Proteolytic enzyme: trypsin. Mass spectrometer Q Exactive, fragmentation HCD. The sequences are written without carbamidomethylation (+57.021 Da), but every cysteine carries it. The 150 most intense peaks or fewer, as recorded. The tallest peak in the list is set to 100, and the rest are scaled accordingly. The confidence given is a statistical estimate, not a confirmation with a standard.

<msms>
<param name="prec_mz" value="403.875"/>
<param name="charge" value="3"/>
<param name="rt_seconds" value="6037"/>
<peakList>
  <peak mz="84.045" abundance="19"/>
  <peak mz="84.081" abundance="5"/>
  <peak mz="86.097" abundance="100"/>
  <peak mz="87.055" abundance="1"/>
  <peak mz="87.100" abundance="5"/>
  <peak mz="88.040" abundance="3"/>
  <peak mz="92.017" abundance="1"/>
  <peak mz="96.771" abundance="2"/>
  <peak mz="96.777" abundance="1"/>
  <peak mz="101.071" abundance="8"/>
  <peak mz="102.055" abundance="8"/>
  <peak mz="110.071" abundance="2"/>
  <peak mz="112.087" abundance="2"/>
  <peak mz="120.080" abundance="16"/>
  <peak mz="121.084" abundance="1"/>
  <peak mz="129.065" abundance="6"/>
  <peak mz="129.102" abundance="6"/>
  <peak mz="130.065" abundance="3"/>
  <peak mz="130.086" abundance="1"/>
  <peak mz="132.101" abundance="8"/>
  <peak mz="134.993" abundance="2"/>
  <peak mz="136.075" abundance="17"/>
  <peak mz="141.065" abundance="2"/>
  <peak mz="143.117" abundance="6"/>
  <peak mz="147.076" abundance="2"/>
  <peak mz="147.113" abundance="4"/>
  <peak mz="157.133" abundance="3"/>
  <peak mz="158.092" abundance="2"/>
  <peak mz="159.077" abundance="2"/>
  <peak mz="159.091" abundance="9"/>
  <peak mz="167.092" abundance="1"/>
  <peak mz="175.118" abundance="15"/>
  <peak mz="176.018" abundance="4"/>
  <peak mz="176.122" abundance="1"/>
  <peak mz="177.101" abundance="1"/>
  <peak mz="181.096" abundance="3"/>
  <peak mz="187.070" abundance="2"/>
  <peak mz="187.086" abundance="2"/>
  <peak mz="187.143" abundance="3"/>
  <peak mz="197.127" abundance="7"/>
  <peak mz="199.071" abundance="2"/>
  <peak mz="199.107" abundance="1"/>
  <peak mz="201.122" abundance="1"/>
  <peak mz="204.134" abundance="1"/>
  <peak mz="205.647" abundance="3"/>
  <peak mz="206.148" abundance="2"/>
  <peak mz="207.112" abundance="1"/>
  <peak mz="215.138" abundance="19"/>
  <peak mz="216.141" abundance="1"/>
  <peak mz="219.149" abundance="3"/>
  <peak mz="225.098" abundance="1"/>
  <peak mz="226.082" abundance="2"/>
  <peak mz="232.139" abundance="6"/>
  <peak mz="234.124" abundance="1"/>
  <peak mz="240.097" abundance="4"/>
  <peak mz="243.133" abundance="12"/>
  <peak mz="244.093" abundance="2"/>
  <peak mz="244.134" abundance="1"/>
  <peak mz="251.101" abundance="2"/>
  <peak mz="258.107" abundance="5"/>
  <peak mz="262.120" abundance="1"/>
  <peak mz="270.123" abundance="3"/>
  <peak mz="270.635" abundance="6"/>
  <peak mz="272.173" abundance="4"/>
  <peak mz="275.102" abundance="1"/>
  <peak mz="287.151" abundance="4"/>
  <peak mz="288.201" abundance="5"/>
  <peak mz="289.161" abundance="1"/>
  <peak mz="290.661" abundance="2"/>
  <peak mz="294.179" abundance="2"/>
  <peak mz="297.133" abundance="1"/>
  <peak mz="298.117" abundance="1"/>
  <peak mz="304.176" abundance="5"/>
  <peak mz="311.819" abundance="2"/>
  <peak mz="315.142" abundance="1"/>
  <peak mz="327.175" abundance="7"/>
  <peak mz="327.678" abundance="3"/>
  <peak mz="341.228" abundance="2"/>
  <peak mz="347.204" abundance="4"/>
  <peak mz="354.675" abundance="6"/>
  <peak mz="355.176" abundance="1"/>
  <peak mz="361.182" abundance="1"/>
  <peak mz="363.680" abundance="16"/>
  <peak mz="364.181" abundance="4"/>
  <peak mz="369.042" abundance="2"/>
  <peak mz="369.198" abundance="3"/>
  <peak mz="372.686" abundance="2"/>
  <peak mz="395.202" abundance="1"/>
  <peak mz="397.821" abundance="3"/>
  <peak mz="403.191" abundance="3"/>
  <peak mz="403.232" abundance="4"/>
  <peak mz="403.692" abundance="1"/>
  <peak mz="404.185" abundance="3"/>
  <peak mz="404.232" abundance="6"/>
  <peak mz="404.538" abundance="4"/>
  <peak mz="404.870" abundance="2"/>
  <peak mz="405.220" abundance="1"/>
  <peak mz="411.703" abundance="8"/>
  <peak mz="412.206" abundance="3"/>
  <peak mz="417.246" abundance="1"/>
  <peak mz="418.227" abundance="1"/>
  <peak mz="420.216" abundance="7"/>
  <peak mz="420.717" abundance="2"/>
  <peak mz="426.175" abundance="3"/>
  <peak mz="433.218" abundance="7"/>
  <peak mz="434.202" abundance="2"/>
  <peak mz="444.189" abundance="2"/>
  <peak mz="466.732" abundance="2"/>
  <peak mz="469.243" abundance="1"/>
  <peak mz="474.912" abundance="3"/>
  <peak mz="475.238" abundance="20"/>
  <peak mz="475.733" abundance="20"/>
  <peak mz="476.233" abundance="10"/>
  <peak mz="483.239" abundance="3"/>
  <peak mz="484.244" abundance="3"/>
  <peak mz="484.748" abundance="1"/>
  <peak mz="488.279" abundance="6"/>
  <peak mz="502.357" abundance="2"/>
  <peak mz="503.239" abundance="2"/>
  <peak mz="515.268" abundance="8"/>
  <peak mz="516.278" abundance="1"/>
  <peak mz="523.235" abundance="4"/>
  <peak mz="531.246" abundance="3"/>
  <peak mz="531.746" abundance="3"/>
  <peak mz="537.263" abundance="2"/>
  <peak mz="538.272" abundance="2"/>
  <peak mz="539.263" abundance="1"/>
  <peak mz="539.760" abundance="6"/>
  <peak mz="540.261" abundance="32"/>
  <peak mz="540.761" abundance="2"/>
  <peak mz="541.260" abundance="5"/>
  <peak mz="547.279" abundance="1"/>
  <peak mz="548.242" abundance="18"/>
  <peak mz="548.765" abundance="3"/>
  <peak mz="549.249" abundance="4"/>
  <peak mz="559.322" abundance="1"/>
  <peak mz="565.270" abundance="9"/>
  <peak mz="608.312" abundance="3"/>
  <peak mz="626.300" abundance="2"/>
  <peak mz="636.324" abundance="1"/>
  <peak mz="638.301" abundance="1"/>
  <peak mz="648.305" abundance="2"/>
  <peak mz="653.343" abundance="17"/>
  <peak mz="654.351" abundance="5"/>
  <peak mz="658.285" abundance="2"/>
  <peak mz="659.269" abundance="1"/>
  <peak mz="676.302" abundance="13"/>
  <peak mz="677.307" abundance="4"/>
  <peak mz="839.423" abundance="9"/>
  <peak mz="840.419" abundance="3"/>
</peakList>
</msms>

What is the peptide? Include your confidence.
IEQWLGNHGR [confident, 99%]

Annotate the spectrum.
84.045 immonium E-18, 86.097 immonium L/I, 87.055 immonium N, 87.100 immonium L/I 13C, 101.071 immonium Q, 102.055 immonium E, 110.071 immonium H, 112.087 immonium R-17, 158.092 y1-17, 159.091 immonium W, 175.118 y1, 176.122 y1 13C, 215.138 a2, 216.141 a2 13C, 232.139 y2, 240.097 EQ-18 internal, 243.133 b2, 244.134 b2 13C, 258.107 EQ internal, 262.120 y5-17(2+), 270.635 y5(2+), 287.151 QW-28 internal, 315.142 QW internal, 327.175 y6(2+), 327.678 y6(2+) 13C, 369.198 y3, 411.703 y7-17(2+), 412.206 y7-17(2+) 13C, 420.216 y7(2+), 420.717 y7(2+) 13C, 426.175 EQW-18 internal, 444.189 EQW internal, 475.733 y8-17(2+), 476.233 y8-17(2+) 13C, 483.239 y4, 484.244 y8(2+), 484.748 y8(2+) 13C, 523.235 y5-17, 539.263 b4-18, 539.760 y9-18(2+), 540.261 y5, 541.260 y5 13C, 548.765 y9(2+), 636.324 y6-17, 653.343 y6, 654.351 y6 13C, 839.423 y7, 840.419 y7 13C

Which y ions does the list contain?
y1, y2, y3, y4, y5, y6, y7, y8 and y9.

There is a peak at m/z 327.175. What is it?
m/z 327.175 is y6(2+): the last 6 residues (LGNHGR), charge 2+.

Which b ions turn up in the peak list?
b2.